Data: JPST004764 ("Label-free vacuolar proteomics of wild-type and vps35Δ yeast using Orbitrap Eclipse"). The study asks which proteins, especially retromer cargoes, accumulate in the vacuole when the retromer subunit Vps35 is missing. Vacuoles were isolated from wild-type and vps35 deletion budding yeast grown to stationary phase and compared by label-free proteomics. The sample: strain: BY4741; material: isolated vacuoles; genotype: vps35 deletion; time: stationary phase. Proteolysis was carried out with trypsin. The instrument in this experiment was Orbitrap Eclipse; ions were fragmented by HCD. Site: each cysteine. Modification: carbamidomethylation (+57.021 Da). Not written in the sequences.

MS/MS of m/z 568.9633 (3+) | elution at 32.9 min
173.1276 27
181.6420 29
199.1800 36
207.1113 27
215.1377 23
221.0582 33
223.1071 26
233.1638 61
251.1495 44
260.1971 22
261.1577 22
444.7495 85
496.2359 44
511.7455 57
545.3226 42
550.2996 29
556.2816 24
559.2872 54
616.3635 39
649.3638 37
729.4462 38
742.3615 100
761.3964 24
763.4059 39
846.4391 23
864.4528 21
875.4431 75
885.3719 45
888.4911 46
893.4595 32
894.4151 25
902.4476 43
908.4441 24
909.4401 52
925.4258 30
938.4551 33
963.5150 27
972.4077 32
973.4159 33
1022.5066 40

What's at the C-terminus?
Lysine, i.e. K.

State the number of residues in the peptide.
15 residues long.

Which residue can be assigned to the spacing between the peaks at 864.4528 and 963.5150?
Between the peaks lies a gap of 99.0622, matching valine (V), for which the residue mass is 99.0684.

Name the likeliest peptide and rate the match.
LHIDAVNTVWSHANK [very high]

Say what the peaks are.
251.1495 b2, 261.1577 y2, 550.2996 b5, 556.2816 y5, 649.3638 b6, 742.3615 y6, 763.4059 b7, 846.4391 b8-H2O, 864.4528 b8, 963.5150 b9

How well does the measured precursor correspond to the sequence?
Computed m/z 568.9654, giving -3.7 ppm error.

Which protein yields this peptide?
Alpha-1,3-mannosyltransferase MNN1 (MNN1, P39106), residues 726 to 740.

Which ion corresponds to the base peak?
It is y6 at m/z 742.3615: the last 6 residues (WSHANK), charge 1+.